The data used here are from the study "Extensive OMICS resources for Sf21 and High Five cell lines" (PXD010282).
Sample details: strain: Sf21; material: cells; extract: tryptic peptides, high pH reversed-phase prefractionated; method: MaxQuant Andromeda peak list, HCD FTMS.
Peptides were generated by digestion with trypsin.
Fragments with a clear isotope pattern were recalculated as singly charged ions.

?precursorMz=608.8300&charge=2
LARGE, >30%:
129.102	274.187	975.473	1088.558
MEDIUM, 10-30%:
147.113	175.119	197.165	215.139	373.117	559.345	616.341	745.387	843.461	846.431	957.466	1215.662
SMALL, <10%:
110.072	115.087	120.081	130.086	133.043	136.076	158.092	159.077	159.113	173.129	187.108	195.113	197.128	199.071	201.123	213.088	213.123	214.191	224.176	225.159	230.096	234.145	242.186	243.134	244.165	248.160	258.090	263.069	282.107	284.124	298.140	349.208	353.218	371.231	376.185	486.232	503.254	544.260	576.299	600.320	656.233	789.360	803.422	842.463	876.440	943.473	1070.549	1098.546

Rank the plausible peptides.
  KLETEINDVR [near certain]

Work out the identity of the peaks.
* 274.187 = y2
* 975.473 = y8
* 1088.558 = y9
* 846.431 = y7
* 175.119 = y1
* 215.139 = int(LE-CO)
* 957.466 = y8-H2O
* 616.341 = y5
* 745.387 = y6
* 243.134 = int(LE)
* 943.473 = b8
* 503.254 = y4
* 242.186 = b2
* 224.176 = b2-H2O
* 353.218 = b3-H2O
* 600.320 = precursor-NH3^2
* 225.159 = b2-NH3
* 371.231 = b3
* 158.092 = y1-NH3
* 214.191 = a2
* 486.232 = y4-NH3
* 1070.549 = y9-H2O

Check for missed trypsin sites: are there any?
After K1; 1 in total.

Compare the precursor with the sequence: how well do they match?
The error is -0.4 ppm, given a calculated m/z of 608.8302.